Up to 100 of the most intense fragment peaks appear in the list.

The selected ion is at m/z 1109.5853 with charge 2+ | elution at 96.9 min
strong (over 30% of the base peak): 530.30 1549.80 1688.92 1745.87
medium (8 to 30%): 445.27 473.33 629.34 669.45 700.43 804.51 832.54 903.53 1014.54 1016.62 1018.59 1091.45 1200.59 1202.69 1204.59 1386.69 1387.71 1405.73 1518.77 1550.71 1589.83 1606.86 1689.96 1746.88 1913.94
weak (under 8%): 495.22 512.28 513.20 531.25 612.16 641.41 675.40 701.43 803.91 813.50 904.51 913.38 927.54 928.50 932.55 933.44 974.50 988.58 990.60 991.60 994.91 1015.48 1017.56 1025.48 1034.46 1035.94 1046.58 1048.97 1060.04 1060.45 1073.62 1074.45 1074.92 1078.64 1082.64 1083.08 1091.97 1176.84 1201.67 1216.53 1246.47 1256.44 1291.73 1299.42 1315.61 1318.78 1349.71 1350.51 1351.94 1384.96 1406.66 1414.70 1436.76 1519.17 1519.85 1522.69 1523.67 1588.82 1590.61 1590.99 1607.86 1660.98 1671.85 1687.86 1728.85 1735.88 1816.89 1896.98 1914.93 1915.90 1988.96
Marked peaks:
  530.30 y4
  629.34 y5
  700.43 y6
  813.50 y7
  927.54 y8
  1014.54 y9
  1200.59 y10
  1386.69 y11
  1549.80 y12
  1745.87 y14
  1816.89 y15
  473.33 b2
  669.45 b4
  832.54 b5
  1018.59 b6
  1204.59 b7
  1291.73 b8
  1405.73 b9
  1518.77 b10
  1589.83 b11
  1688.92 b12
  512.28 y4-H2O
  513.20 y4-NH3
  1728.85 y14-NH3
  1671.85 b12-NH3
  1896.98 b14-H2O
  445.27 a2
  641.41 a4
  804.51 a5
  990.60 a6
  1660.98 a12
  531.25 y4 iso1
  701.43 y6 iso1
  928.50 y8 iso1
  1015.48 y9 iso1
  1201.67 y10 iso1
  1406.66 b9 iso1
  1550.71 y12 iso1
  1689.96 b12 iso1
  1746.88 y14 iso1
Proposed peptide: (tmtpro)-PAPVYWWSNIAVPEER (99%)
PTMs: a TMTpro tag on the N-terminus
Molecular formula: C99[13C]7H153N23[15N]2O27
Intensity explained: 73%
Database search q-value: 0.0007
Protein: DUF5107 domain-containing protein (KY5_6833, A0A291QJF6)
Residues whose order the peaks leave open: P3-V4, P13-R16

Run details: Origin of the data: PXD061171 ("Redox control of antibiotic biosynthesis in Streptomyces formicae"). Sample source (organism): Streptomyces formicae. Conditions of this sample: material: whole-cell biomass; medium: SFM agar; time: 5 days growth. Proteolysis: trypsin. Spectra were recorded on Orbitrap Eclipse using CID fragmentation. MS2 resolution: low (0.5 m/z tolerance).